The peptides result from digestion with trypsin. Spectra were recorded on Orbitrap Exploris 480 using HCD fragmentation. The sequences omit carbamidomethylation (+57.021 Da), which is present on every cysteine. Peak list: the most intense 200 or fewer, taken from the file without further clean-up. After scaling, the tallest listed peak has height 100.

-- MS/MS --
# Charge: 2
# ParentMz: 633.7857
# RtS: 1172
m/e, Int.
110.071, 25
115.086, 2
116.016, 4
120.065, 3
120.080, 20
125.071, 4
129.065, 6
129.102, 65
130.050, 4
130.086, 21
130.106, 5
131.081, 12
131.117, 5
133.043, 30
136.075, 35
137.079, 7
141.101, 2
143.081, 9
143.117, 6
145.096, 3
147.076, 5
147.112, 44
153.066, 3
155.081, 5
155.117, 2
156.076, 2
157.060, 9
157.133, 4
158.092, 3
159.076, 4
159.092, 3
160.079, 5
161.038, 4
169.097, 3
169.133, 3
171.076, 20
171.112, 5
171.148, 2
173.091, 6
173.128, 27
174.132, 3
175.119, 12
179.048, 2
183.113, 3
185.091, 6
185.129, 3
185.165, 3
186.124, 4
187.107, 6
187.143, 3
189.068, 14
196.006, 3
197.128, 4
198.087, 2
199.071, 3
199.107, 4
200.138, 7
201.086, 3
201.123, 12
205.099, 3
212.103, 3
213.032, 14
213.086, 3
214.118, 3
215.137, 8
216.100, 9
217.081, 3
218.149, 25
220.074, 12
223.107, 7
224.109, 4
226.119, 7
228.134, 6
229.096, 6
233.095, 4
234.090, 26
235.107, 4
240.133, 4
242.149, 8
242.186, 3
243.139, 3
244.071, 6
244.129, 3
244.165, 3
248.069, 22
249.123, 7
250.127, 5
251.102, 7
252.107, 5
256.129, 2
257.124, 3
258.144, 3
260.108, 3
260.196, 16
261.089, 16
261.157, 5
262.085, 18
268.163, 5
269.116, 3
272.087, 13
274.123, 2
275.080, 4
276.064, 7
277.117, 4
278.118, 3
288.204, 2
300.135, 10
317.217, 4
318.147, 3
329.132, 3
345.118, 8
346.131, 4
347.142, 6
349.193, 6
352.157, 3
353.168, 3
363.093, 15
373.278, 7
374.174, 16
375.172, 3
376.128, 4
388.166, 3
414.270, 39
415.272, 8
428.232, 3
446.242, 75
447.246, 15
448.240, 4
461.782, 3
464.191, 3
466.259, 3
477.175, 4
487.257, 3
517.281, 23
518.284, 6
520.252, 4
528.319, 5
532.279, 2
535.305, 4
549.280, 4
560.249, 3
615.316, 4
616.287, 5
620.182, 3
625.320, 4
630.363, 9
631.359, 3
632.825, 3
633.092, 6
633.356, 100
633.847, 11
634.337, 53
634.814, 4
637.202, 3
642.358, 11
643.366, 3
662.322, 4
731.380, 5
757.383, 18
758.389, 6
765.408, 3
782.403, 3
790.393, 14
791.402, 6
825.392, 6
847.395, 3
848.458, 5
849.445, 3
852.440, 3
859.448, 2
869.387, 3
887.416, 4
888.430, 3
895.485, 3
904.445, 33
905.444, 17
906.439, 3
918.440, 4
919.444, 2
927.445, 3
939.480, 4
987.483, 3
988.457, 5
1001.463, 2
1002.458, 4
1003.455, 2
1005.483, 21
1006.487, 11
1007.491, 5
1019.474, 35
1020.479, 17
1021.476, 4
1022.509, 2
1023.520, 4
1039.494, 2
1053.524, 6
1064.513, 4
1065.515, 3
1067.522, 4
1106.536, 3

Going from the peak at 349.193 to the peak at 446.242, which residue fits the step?
The residue matching the gap of 97.049 is proline (P), residue mass 97.053.

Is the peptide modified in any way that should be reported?
None to report.

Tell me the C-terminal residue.
K, that is, lysine.

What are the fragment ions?
y1+ = 147.112, y2+ = 218.149, y3+ = 349.193, y4+ = 446.242, y5+ = 517.281, y6+ = 630.363, y7+ = 790.393, y9+ = 1005.483, y10+ = 1106.536, b2+ = 262.085, b4+ = 477.175, b5+ = 637.202, y1-H2O+ = 129.102, y1-NH3+ = 130.086, y2-H2O+ = 200.138, y2-NH3+ = 201.123, y4-H2O+ = 428.232, y8-NH3+ = 887.416, y9-NH3+ = 988.457, b3-H2O+ = 345.118, b5-NH3+ = 620.182, a1+ = 133.043, a2+ = 234.090, int APM = 300.135, int TNC = 376.128, int NCL = 388.166, y1-H2O+ isotope = 130.106, y4+ isotope = 447.246, y5+ isotope = 518.284, y7+ isotope = 791.402, y9+ isotope = 1006.487, y9+ 2nd isotope = 1007.491

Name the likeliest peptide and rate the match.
{"CTTNCLAPMAK": "firm"}

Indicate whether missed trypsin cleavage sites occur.
Missed cleavages: none.